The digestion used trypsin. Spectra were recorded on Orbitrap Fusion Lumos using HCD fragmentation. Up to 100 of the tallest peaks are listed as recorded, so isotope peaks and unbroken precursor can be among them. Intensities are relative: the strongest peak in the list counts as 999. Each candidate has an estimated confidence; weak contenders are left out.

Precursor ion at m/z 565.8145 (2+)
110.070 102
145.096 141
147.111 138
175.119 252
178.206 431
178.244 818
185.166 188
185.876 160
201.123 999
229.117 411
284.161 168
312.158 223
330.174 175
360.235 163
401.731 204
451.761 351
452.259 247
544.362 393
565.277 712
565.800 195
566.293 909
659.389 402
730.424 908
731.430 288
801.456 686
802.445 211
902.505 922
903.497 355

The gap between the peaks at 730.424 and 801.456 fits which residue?
The spacing of 71.032 matches alanine (A), whose residue mass is 71.037.

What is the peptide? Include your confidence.
DLTAADLAGKR (0.99)

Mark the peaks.
201.123: a2
902.505: y9
730.424: y7
801.456: y8
229.117: b2
659.389: y6
544.362: y5
451.761: y9^2
731.430: y7 isotope
175.119: y1
452.259: y9^2 isotope
312.158: b3-H2O
360.235: y3

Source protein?
Uncharacterized protein (I4F81_012714, A0ACC3CK45, Pyropia yezoensis), residues 65 to 75 (not unique: other genes encoding it, 1).

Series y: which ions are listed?
y1, y3, y5, y6, y7, y8 and y9.

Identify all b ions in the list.
b2.

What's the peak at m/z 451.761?
m/z 451.761 is assigned as y9^2, that is, the last 9 residues (TAADLAGKR), charge 2+.